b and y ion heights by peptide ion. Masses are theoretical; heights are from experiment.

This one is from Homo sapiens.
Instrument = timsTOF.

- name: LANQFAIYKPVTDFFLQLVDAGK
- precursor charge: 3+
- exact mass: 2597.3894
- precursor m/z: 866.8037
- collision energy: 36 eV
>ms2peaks
* 204.1343=7 "y2"
* 275.1714=9 "y3"
* 299.1714=26 "b3"
* 390.1983=28 "y4"
* 422.2504=16 "y8^2+"
* 427.2299=46 "b4"
* 489.2668=21 "y5"
* 495.7846=17 "y9^2+"
* 525.2925=18 "b9^2+"
* 573.8190=12 "b10^2+"
* 574.2984=46 "b5"
* 602.3508=52 "y6"
* 623.3531=39 "b11^2+"
* 626.8323=15 "y11^2+"
* 645.3355=36 "b6"
* 673.8770=8 "b12^2+"
* 677.3561=19 "y12^2+"
* 730.4094=63 "y7"
* 731.3904=9 "b13^2+"
* 758.4196=32 "b7"
* 775.4167=49 "y14^2+"
* 804.9247=15 "b14^2+"
* 839.4642=32 "y15^2+"
* 843.4935=31 "y8"
* 878.4589=35 "b15^2+"
* 920.9958=30 "y16^2+"
* 921.4829=7 "b8"
* 935.0009=16 "b16^2+"
* 977.5378=28 "y17^2+"
* 990.5619=15 "y9"
* 999.0302=19 "b17^2+"
* 1013.0564=100 "y18^2+"
* 1049.5779=31 "b9"
* 1055.5723=24 "b18^2+"
* 1086.5906=71 "y19^2+"
* 1105.1064=11 "b19^2+"
* 1137.6302=7 "y10"
* 1150.6199=10 "y20^2+"
* 1162.6199=13 "b20^2+"
* 1198.1384=5 "b21^2+"
* 1207.6414=7 "y21^2+"
* 1226.6492=13 "b22^2+"
* 1243.1599=22 "y22^2+"
* 1245.6990=14 "b11"
* 1252.6572=7 "y11"
* 1346.7467=7 "b12"
* 1353.7050=10 "y12"
* 1461.7737=13 "b13"
* 1549.8260=13 "y14"
* 1608.8420=7 "b14"

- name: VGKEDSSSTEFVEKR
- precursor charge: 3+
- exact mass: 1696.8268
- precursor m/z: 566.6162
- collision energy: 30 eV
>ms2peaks
* 285.1921=42 "b3"
* 303.2139=37 "y2"
* 352.1665=38 "b7^2+"
* 404.2216=43 "y6^2+"
* 414.2347=27 "b4"
* 432.2565=100 "y3"
* 454.7455=35 "y7^2+"
* 498.2614=33 "y8^2+"
* 510.7276=41 "b10^2+"
* 529.2617=24 "b5"
* 531.3250=55 "y4"
* 541.7775=29 "y9^2+"
* 584.2618=34 "b11^2+"
* 585.2935=47 "y10^2+"
* 616.2937=26 "b6"
* 642.8069=23 "y11^2+"
* 678.3933=73 "y5"
* 698.3174=20 "b13^2+"
* 703.3257=23 "b7"
* 707.3282=63 "y12^2+"
* 762.3648=11 "b14^2+"
* 771.3757=27 "y13^2+"
* 790.3577=30 "b8"
* 799.8865=22 "y14^2+"
* 807.4359=66 "y6"
* 891.4054=14 "b9"
* 908.4836=11 "y7"
* 995.5156=29 "y8"
* 1020.4480=30 "b10"
* 1167.5165=20 "b11"
* 1169.5797=25 "y10"
* 1284.6067=15 "y11"

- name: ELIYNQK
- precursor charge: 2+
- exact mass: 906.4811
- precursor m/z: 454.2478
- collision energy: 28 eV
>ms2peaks
* 275.1714=20 "y2"
* 356.2180=19 "b3"
* 389.2143=28 "y3"
* 552.2776=100 "y4"
* 665.3617=52 "y5"
* 778.4457=21 "y6"

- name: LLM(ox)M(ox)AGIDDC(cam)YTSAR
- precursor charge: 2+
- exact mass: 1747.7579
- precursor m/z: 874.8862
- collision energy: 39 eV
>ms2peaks
* 246.1561=72 "y2"
* 374.2108=78 "b3"
* 521.2462=69 "b4"
* 592.2833=65 "b5"
* 597.2991=67 "y5"
* 649.3048=83 "b6"
* 757.3298=60 "y6"
* 762.3889=73 "b7"
* 872.3567=99 "y7"
* 877.4158=78 "b8"
* 987.3837=75 "y8"
* 1100.4677=88 "y9"
* 1157.4891=59 "y10"
* 1228.5262=93 "y11"
* 1315.5367=96 "b11"
* 1375.5616=41 "y12"
* 1503.6165=100 "b13"
* 1522.5970=57 "y13"

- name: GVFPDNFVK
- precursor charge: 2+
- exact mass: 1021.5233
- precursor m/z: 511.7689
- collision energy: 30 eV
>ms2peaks
* 246.1812=29 "y2"
* 304.1656=28 "b3"
* 393.2496=26 "y3"
* 507.2926=30 "y4"
* 622.3195=14 "y5"
* 719.3723=100 "y6"
* 777.3566=20 "b7"
* 866.4407=41 "y7"

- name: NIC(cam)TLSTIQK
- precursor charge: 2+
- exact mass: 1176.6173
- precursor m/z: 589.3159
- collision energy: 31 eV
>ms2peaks
* 275.1714=20 "y2"
* 388.1649=28 "b3"
* 489.3031=41 "y4"
* 576.3351=60 "y5"
* 689.3287=30 "b6"
* 689.4192=43 "y6"
* 790.4669=100 "y7"
* 950.4976=29 "y8"

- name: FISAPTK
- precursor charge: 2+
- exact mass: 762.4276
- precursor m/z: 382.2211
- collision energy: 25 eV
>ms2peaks
* 248.1605=59 "y2"
* 345.2133=68 "y3"
* 348.1918=68 "b3"
* 503.2824=100 "y5"
* 616.3665=92 "y6"

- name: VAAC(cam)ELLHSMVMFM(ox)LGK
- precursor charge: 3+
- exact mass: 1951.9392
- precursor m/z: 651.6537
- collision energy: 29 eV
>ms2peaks
* 317.2183=30 "y3"
* 402.1806=43 "b4"
* 556.7650=61 "b10^2+"
* 606.2992=75 "b11^2+"
* 644.3073=40 "b6"
* 655.3269=72 "y11^2+"
* 711.8690=79 "y12^2+"
* 742.3626=61 "y6"
* 776.3903=48 "y13^2+"
* 818.8713=53 "b14^2+"
* 841.4310=19 "y7"
* 856.4056=39 "y14^2+"
* 891.9241=78 "y15^2+"
* 927.4427=100 "y16^2+"
* 1059.5035=45 "y9"
* 1196.5625=22 "y10"

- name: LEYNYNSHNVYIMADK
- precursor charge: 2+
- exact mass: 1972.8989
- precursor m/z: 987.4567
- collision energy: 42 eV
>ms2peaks
* 333.1768=93 "y3"
* 464.2173=81 "y4"
* 520.2402=67 "b4"
* 577.3014=67 "y5"
* 683.3035=62 "b5"
* 740.3647=67 "y6"
* 797.3464=81 "b6"
* 839.4332=78 "y7"
* 953.4761=47 "y8"
* 1021.4374=42 "b8"
* 1090.5350=52 "y9"
* 1135.4803=97 "b9"
* 1177.5670=47 "y10"
* 1234.5487=47 "b10"
* 1291.6100=33 "y11"
* 1397.6121=36 "b11"
* 1454.6732=100 "y12"
* 1510.6962=42 "b12"
* 1568.7162=51 "y13"

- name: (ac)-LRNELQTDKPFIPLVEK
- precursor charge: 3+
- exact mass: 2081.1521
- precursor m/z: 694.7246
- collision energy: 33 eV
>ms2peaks
* 375.2238=55 "y3"
* 398.7192=75 "b6^2+"
* 471.7866=52 "y8^2+"
* 535.8340=100 "y9^2+"
* 555.2885=41 "b4"
* 585.3607=44 "y5"
* 593.3475=38 "y10^2+"
* 668.3726=58 "b5"
* 698.4447=50 "y6"
* 749.4066=47 "b12^2+"
* 796.4312=28 "b6"
* 845.5131=82 "y7"
* 854.4750=98 "b14^2+"
* 885.9855=60 "y15^2+"
* 897.4789=41 "b7"
* 904.0093=25 "b15^2+"
* 942.5659=62 "y8"
* 968.5306=76 "b16^2+"
* 1012.5058=62 "b8"
* 1140.6007=30 "b9"